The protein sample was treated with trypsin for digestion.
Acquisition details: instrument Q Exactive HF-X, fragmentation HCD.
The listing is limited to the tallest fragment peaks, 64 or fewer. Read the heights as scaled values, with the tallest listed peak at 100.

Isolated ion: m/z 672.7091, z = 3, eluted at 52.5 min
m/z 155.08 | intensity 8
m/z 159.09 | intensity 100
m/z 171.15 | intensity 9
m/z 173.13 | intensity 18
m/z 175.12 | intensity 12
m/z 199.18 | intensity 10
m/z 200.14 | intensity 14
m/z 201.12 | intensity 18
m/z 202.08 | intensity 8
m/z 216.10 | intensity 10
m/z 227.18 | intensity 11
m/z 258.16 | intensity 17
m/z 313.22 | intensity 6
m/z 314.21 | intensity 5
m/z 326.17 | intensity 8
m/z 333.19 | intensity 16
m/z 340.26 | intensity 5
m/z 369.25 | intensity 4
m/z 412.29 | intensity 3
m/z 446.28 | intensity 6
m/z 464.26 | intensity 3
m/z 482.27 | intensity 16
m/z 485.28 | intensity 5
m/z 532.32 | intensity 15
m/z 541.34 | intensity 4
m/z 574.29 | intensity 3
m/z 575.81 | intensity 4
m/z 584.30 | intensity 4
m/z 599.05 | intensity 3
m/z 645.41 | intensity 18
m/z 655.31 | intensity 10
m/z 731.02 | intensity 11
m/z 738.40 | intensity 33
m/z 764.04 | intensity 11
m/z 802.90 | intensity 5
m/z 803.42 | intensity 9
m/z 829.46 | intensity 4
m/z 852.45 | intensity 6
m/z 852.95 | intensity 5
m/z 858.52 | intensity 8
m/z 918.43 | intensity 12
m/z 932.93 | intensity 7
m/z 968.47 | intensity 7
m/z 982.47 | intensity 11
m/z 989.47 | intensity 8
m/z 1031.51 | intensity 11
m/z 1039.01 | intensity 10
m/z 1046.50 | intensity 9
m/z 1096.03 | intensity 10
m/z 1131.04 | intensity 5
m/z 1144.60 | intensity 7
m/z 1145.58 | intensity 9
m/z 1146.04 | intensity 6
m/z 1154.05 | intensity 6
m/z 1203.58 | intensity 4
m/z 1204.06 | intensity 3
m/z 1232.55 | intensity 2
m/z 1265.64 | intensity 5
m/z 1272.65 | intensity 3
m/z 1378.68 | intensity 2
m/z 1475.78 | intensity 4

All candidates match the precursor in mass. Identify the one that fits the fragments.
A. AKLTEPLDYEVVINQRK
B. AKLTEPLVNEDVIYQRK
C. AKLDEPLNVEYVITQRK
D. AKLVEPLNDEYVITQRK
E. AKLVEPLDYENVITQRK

Answer E: AKLVEPLDYENVITQRK. Looking at matched b and y ions, we get 3 for A, 3 for B, 6 for C, 12 for D and 14 for E.

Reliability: secure
Peak assignments: 200.14 [b2], 313.22 [b3], 314.21 [y5-H2O²⁺], 326.17 [internal VEP], 412.29 [b4], 485.28 [y8-H2O²⁺], 532.32 [y4], 541.34 [b5], 575.81 [y9²⁺], 645.41 [y5], 738.40 [y12²⁺], 802.90 [y13²⁺], 852.45 [y14²⁺], 858.52 [y7], 1265.64 [y10], 1272.65 [b11], 1475.78 [y12]
Likely co-fragmented peptide: TVIIEQSWGSPK (2+, m/z 672.86): 201.12 [b2], 574.29 [y5], 918.43 [y8], 1031.51 [y9], 1144.60 [y10]